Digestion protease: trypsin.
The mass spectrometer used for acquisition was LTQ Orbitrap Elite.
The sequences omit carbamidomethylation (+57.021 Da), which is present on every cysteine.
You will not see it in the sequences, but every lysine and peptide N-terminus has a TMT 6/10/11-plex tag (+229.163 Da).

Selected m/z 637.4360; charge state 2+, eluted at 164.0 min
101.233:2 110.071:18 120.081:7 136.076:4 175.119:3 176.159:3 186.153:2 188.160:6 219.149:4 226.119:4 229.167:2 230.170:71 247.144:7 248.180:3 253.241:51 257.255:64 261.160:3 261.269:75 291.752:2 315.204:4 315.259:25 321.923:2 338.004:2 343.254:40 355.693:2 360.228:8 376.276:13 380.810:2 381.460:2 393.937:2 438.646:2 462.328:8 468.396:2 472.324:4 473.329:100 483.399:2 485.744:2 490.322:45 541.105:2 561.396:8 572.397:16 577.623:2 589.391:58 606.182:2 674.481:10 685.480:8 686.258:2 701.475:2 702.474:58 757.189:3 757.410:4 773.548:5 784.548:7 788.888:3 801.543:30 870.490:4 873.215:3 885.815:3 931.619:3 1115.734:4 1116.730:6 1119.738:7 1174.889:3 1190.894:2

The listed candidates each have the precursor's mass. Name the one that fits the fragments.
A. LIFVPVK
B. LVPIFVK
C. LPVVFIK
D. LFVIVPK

Final answer: D, LFVIVPK. b and y ions matched: 5 for A, 3 for B, 3 for C and 11 for D.

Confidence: confident
Ions assigned: 376.276: y(1), 473.329: y(2), 572.397: y(3), 685.480: y(4), 784.548: y(5), 931.619: y(6), 343.254: b(1), 490.322: b(2), 589.391: b(3), 702.474: b(4), 801.543: b(5), 315.259: a(1), 462.328: a(2), 561.396: a(3), 674.481: a(4), 773.548: a(5), 219.149: internal FV-CO, 247.144: internal FV, 360.228: internal FVI, 120.081: immonium F, 230.170: intact tag